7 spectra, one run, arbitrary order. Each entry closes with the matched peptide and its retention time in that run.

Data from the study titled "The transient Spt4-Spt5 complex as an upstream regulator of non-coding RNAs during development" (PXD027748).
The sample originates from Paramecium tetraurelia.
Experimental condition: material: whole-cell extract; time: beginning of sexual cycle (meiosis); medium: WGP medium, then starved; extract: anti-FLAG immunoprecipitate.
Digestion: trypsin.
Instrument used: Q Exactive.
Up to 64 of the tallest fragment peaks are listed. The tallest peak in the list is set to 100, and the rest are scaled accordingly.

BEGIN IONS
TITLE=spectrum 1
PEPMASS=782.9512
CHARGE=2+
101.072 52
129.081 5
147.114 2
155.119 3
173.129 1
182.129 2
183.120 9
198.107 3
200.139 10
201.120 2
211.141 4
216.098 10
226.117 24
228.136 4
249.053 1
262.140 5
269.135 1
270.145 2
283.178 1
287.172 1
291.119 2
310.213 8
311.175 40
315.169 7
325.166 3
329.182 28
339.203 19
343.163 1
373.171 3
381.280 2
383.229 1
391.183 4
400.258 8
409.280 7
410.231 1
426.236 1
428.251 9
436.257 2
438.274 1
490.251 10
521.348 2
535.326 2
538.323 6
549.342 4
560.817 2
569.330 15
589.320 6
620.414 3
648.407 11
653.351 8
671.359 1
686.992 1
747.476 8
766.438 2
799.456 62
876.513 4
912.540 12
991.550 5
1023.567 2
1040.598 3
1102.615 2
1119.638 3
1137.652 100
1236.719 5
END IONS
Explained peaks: 101.072 (immonium Q), 147.114 (y(1)), 173.129 (a(2)), 200.139 (int. QV-CO), 216.098 (int. SQ), 226.117 (int. PQ), 228.136 (int. QV), 262.140 (y(2)), 310.213 (int. PLV), 311.175 (b(3)-H2O), 315.169 (int. SQV), 329.182 (b(3)), 339.203 (int. PQI), 373.171 (y(3)-H2O), 391.183 (y(3)), 400.258 (a(4)), 409.280 (int. PLVV), 428.251 (b(4)), 436.257 (int. PQIP), 438.274 (int. VPQI), 490.251 (y(4)), 538.323 (int. PLVVE), 549.342 (int. PQIPL), 560.817 (y(10)-NH3++), 569.330 (y(10)++), 589.320 (y(5)), 648.407 (int. PQIPLV), 653.351 (int. PLVVED), 766.438 (b(7)), 799.456 (y(7)), 912.540 (y(8)), 1023.567 (y(9)-NH3), 1040.598 (y(9)), 1119.638 (y(10)-H2O), 1137.652 (y(10)), 1236.719 (y(11))
Candidate peptides:
  ISQVPQIPLVVEDK (firm)
RT: 93.6 min

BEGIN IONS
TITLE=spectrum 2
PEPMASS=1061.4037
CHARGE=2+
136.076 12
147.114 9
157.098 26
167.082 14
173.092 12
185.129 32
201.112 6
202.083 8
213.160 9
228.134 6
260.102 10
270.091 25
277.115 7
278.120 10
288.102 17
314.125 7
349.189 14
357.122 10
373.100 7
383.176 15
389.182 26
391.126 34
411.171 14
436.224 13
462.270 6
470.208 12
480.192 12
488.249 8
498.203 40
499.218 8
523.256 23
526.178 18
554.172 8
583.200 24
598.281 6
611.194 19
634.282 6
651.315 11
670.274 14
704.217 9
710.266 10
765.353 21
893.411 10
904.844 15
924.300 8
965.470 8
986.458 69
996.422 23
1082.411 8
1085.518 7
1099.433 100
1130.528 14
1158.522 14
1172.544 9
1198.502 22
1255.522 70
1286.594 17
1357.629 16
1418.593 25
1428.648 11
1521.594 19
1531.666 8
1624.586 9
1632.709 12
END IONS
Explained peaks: 136.076 (immonium Y), 147.114 (y(1)), 157.098 (int. GV), 270.091 (int. CPS-H2O), 288.102 (int. CPS), 349.189 (y(3)), 383.176 (a(4)), 411.171 (b(4)), 436.224 (y(4)), 470.208 (a(5)), 480.192 (b(5)-H2O), 498.203 (b(5)), 523.256 (y(5)), 554.172 (int. PSCCY), 583.200 (b(6)-H2O), 611.194 (int. PSCCYG), 634.282 (y(6)-NH3), 651.315 (y(6)), 704.217 (b(7)), 765.353 (y(7)), 893.411 (y(8)), 904.844 (y(17)++), 924.300 (b(9)), 996.422 (y(9)), 1082.411 (y(10)-NH3), 1099.433 (y(10)), 1198.502 (y(11)), 1255.522 (y(12)), 1418.593 (y(13)), 1521.594 (y(14)), 1624.586 (y(15))
Candidate peptides:
  [Gln->pyro-Glu]-QVCPSCCYGVCCQNQSSCVK (firm)
RT: 91.3 min

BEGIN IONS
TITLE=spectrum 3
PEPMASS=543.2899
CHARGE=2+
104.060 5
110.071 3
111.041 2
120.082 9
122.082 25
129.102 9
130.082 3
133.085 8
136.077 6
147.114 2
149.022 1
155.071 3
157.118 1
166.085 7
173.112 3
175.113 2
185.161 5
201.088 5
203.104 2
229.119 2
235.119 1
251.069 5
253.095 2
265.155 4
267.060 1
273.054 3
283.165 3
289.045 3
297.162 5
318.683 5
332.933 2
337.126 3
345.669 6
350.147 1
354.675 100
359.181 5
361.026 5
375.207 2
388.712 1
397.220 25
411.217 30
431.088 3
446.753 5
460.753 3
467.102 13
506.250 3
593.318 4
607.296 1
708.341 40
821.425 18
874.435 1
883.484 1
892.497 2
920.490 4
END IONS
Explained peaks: 110.071 (immonium H), 120.082 (immonium F), 166.085 (y(1)), 203.104 (b(2)), 229.119 (int. DL), 235.119 (int. PH), 253.095 (int. HD), 265.155 (y(2)), 297.162 (b(5)++), 345.669 (b(6)-H2O++), 350.147 (int. PHD), 354.675 (b(6)++), 411.217 (b(7)++), 460.753 (b(8)++), 506.250 (int. RPHD), 593.318 (b(5)), 708.341 (b(6)), 821.425 (b(7)), 883.484 (y(7)), 892.497 (a(8)), 920.490 (b(8))
Candidate peptides:
  TTRPHDLVF (firm)
RT: 62.1 min

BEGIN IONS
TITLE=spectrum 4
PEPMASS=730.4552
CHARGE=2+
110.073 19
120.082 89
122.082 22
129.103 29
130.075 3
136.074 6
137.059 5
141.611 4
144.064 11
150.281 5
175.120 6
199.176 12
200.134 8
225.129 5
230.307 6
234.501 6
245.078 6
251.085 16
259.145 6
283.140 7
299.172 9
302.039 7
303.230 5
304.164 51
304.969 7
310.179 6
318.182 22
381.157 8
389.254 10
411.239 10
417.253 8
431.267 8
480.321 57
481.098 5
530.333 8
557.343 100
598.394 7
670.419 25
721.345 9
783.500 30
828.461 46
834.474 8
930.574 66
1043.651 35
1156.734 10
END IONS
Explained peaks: 120.082 (immonium F), 129.103 (a(2)), 283.140 (int. PGQ), 304.164 (b(3)), 318.182 (int. GFL), 389.254 (a(4)), 417.253 (b(4)), 530.333 (b(5)), 557.343 (y(5)), 670.419 (y(6)), 783.500 (y(7)), 930.574 (y(8)), 1043.651 (y(9)), 1156.734 (y(10))
Candidate peptides:
  VGFLLFLLPGQKK (firm)
RT: 128.5 min

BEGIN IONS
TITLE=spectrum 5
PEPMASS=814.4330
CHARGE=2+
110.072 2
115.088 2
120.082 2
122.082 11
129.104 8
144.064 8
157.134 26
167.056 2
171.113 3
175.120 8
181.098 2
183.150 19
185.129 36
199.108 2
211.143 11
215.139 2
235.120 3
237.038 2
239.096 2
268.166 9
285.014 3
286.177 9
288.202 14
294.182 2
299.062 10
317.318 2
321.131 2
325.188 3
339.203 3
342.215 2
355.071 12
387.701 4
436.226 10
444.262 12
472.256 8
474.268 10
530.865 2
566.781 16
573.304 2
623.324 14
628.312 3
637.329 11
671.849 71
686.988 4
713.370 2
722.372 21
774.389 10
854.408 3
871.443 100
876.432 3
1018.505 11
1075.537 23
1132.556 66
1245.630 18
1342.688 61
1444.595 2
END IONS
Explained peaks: 110.072 (immonium H), 120.082 (immonium F), 157.134 (a(2)), 171.113 (int. LG), 175.120 (y(1)), 181.098 (int. TP-H2O), 183.150 (int. PL-CO), 185.129 (b(2)), 199.108 (int. TP), 211.143 (int. PL), 215.139 (int. IT), 235.120 (int. PH), 268.166 (b(3)-H2O), 286.177 (b(3)), 288.202 (y(2)), 325.188 (int. PLGG), 436.226 (y(7)++), 472.256 (int. PLGGF), 474.268 (y(4)), 566.781 (y(10)++), 623.324 (y(11)++), 637.329 (y(5)), 671.849 (y(12)++), 713.370 (y(13)-H2O++), 722.372 (y(13)++), 774.389 (y(6)), 854.408 (y(7)-NH3), 871.443 (y(7)), 1018.505 (y(8)), 1075.537 (y(9)), 1132.556 (y(10)), 1245.630 (y(11)), 1342.688 (y(12))
Candidate peptides:
  AITPLGGFPHYGEIR (firm)
RT: 88.9 min

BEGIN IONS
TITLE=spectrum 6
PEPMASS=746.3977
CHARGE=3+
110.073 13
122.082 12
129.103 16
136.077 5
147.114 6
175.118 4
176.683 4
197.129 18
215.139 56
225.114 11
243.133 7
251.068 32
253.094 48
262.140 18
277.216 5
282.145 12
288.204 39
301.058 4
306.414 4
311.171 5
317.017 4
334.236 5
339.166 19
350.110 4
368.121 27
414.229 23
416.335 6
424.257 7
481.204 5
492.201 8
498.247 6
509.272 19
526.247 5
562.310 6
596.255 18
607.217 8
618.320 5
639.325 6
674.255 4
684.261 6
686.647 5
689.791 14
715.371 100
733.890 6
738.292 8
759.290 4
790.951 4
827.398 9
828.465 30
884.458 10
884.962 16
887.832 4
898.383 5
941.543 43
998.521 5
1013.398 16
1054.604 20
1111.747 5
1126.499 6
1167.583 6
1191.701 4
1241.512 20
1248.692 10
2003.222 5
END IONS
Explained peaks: 110.073 (immonium H), 175.118 (y(1)), 215.139 (a(2)), 243.133 (b(2)), 282.145 (b(3)-H2O), 288.204 (y(2)), 339.166 (b(4)-H2O), 509.272 (b(6)-H2O), 618.320 (y(5)), 715.371 (y(6)), 733.890 (y(13)++), 828.465 (y(7)), 884.458 (y(16)++), 884.962 (y(16)++ iso1), 941.543 (y(8)), 1191.701 (y(10)), 1248.692 (y(11))
Candidate peptides:
  ELGGLGMLSMGHILIPQSDLR (firm)
RT: 125.0 min

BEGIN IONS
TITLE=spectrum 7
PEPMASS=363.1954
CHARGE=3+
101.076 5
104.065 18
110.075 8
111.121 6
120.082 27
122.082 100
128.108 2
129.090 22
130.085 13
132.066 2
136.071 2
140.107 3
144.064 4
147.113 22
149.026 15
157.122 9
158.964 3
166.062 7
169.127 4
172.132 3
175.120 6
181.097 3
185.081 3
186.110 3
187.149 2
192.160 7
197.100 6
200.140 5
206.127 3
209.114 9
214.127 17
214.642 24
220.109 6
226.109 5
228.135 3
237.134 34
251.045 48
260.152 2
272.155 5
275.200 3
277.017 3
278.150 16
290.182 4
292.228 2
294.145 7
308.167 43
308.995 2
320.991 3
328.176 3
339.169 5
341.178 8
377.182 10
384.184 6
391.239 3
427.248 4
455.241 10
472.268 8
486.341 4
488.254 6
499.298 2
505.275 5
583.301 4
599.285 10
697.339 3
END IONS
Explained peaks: 120.082 (immonium F), 130.085 (y(1)-NH3), 147.113 (y(1)), 237.134 (b(2)), 278.150 (y(2)), 308.167 (b(3)), 391.239 (y(3)), 455.241 (b(4)), 488.254 (y(4)-NH3), 505.275 (y(4)), 583.301 (b(5)), 697.339 (b(6))
Candidate peptides:
  VHAFQNLMK (firm)
RT: 58.8 min